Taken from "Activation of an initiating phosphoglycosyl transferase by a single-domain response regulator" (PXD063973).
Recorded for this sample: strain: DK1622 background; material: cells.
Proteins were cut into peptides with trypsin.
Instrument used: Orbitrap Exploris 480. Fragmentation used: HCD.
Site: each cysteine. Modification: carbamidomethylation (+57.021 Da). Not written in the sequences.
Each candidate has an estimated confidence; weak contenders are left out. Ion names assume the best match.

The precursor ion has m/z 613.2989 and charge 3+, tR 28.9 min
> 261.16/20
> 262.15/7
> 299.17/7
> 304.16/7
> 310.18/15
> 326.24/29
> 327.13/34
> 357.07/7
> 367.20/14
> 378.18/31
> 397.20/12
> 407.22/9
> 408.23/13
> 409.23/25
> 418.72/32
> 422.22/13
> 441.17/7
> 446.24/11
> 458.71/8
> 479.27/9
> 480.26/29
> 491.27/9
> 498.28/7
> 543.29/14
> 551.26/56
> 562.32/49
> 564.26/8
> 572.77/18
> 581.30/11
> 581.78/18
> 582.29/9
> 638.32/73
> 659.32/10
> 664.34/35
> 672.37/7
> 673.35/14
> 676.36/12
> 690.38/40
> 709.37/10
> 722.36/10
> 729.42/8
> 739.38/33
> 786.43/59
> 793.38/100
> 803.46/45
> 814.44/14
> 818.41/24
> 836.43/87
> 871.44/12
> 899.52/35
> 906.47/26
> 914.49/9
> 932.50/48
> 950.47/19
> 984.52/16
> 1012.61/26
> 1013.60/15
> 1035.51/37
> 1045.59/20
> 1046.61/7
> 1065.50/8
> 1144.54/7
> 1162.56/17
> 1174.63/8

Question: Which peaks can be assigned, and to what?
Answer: 262.15 y2, 299.17 LAN internal, 327.13 NPD internal, 378.18 b3, 418.72 y8++, 441.17 NPDN internal, 446.24 FLAN internal, 480.26 y4, 491.27 b4, 572.77 y11-H2O++, 581.30 y5, 581.78 y11++, 638.32 y6, 659.32 b6-NH3, 676.36 b6, 739.38 y7, 818.41 y8-H2O, 836.43 y8, 950.47 y9, 1065.50 y10, 1144.54 y11-H2O, 1162.56 y11

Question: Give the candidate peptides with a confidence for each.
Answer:
  MVFLANPDNPTGTAFSR [very strong]

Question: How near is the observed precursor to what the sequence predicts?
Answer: Error in ppm: -4.3 (calculated m/z 613.3016).

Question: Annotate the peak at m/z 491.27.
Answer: Assignment for m/z 491.27: b4, i.e. the first 4 residues (MVFL), charge 1+.

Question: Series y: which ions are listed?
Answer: y2, y4, y5, y6, y7, y8, y9, y10 and y11.